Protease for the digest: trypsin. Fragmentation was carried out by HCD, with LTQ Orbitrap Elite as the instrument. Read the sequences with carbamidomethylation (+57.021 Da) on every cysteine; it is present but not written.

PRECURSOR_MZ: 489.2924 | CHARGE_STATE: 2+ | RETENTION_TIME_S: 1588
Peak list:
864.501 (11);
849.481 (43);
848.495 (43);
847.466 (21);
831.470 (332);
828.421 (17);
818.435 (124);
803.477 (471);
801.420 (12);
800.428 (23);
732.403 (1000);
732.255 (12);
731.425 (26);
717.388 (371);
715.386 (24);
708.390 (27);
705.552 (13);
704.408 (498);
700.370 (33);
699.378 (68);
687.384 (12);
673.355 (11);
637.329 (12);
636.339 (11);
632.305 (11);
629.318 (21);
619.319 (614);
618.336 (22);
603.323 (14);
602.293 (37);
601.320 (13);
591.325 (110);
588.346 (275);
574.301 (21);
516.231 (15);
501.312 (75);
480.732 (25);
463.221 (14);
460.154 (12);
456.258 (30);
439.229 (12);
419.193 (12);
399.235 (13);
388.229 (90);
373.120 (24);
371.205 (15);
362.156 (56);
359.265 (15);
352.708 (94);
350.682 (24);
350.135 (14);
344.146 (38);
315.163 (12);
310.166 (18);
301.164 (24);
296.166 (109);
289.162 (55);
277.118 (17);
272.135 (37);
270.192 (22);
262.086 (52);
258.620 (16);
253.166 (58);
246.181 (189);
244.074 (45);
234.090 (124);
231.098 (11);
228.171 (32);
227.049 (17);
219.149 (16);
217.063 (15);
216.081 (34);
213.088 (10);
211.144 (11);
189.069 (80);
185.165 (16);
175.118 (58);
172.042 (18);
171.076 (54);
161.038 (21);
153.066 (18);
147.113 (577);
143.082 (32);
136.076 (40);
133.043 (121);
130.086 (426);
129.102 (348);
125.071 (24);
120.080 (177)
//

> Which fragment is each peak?
y1 147.113, y2 246.181, y3 359.265, y6 708.390, y7 864.501, b2 270.192, b3 399.235, b4 456.258, b5 619.319, b5(2+) 310.166, b6 732.403, b7 831.470, y1-H2O 129.102, y1-NH3 130.086, y2-H2O 228.171, y7-NH3 847.466, b2-NH3 253.166, b4-NH3 439.229, b5-NH3 602.293, a5 591.325, a6 704.408, a7 803.477, EGY internal 350.135, EGYL internal 463.221, Y immonium 136.076

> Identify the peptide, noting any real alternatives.
IREGYLVK
Confidence in the match: 0.99

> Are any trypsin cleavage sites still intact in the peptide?
1, after R2.